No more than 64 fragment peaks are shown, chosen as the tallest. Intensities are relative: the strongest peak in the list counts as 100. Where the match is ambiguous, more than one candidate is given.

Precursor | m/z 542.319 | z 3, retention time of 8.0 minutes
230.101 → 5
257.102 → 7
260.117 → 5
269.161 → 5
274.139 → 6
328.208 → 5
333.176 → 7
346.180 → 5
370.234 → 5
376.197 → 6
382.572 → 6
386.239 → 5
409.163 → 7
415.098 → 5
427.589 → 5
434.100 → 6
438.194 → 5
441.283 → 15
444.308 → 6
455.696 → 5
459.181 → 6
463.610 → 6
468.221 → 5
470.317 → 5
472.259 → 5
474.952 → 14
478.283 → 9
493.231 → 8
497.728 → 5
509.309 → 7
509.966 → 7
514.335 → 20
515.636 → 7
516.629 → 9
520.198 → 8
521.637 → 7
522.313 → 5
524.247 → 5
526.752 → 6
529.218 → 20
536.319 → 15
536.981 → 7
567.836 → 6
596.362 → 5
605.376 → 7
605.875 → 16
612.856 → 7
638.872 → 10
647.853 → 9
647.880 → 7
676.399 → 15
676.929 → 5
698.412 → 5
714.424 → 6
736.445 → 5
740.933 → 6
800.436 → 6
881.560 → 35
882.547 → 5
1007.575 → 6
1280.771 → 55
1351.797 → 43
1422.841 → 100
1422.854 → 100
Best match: TTAAAEAKPAAKAPAKK
Confidence: good, 90%
Elemental formula: C71H125N21O22
Theoretical neutral mass: 1623.9308 Da
Matched intensity: 43%
Backbone bonds with an ion: 6 of 16
Observed mass: 1623.935 Da
Residues the ladder does not order: E6-K8, P9-K12, A13-K17
Marked peaks: y5 = 514.335, y9 = 881.560, y9²⁺ = 441.283, y12²⁺ = 605.376, y13 = 1280.771, y14 = 1351.797, y14²⁺ = 676.399, y15 = 1422.841, y15³⁺ = 474.952, b3 = 274.139, y12-H2O²⁺ = 596.362, prec-H2O³⁺ = 536.319

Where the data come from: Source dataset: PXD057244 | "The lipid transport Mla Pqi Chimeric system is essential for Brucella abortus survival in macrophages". The origin of the sample is Brucella abortus. Recorded for this sample: material: cell lysate; extract: Strep-tag affinity pull-down of MpcA (MagStrep XT beads). The proteins were cleaved with trypsin. Mass spectrometer used: timsTOF Pro.